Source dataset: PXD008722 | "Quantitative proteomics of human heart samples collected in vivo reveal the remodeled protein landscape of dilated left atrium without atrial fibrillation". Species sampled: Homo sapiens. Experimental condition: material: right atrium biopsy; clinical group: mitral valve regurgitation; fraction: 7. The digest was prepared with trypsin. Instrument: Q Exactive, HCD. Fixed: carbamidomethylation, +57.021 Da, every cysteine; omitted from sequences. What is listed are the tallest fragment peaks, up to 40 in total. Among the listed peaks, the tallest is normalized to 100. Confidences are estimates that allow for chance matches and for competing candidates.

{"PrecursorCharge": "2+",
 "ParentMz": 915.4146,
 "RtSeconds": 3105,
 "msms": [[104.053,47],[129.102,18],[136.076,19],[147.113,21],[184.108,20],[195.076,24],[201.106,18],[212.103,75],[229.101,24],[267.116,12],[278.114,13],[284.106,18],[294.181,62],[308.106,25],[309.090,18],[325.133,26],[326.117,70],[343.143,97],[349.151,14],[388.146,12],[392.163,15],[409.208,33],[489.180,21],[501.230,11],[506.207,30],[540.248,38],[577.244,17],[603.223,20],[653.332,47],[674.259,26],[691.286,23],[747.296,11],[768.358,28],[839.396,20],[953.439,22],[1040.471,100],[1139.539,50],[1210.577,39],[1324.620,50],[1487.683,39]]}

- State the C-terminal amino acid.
  That is lysine (K).

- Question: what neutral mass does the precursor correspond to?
  Using (m/z − 1.00728) × 2, the mass is 1828.815 Da.

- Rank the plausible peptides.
  NPMYNAVSNADLMDFK, confident

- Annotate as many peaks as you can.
  104.053	imm. M
129.102	y1-H2O
136.076	imm. Y
147.113	y1
184.108	a2
195.076	b2-NH3
201.106	int. PM-CO
212.103	b2
229.101	int. PM
278.114	int. YN
294.181	y2
325.133	b3-H2O
326.117	b3-NH3
343.143	b3
349.151	int. YNA
388.146	int. SNAD
392.163	int. PMY
409.208	y3
489.180	b4-NH3
506.207	b4
540.248	y4
577.244	int. PMYNA
603.223	b5-NH3
653.332	y5
674.259	b6-NH3
691.286	b6
768.358	y6
839.396	y7
953.439	y8
1040.471	y9
1139.539	y10
1210.577	y11
1324.620	y12
1487.683	y13

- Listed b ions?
  b2, b3, b4 and b6.

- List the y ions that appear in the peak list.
  y1, y2, y3, y4, y5, y6, y7, y8, y9, y10, y11, y12 and y13.